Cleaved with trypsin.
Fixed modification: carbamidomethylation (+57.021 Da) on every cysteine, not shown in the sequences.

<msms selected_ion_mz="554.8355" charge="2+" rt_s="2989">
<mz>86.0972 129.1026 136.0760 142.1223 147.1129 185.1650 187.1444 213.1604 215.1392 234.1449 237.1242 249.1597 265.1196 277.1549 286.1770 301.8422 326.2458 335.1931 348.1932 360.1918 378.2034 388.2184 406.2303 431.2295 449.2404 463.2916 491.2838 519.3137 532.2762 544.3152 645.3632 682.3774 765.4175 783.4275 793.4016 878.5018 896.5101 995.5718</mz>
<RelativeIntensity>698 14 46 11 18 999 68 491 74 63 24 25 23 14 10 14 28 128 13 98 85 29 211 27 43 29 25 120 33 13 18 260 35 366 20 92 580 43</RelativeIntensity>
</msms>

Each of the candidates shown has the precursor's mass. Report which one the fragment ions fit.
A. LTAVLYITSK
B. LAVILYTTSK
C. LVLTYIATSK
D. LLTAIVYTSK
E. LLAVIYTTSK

C, i.e. LVLTYIATSK. Matching the b and y ions to the spectrum gives 6 for A, 4 for B, 11 for C, 4 for D and 5 for E.

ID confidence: 99%
Fragment ions:
86.0972: imm L/I
129.1026: y1-H2O
136.0760: imm Y
147.1129: y1
185.1650: a2
187.1444: int(LT-CO)
213.1604: b2
215.1392: int(LT)
234.1449: y2
237.1242: int(TY-CO)
249.1597: int(YI-CO)
265.1196: int(TY)
277.1549: int(YI)
286.1770: int(IAT)
326.2458: b3
335.1931: y3
348.1932: int(YIA)
360.1918: int(LTY-H2O)
378.2034: int(LTY)
388.2184: y4-H2O
406.2303: y4
449.2404: int(TYIA)
491.2838: int(LTYI)
519.3137: y5
682.3774: y6
765.4175: y7-H2O
783.4275: y7
878.5018: y8-H2O
896.5101: y8
995.5718: y9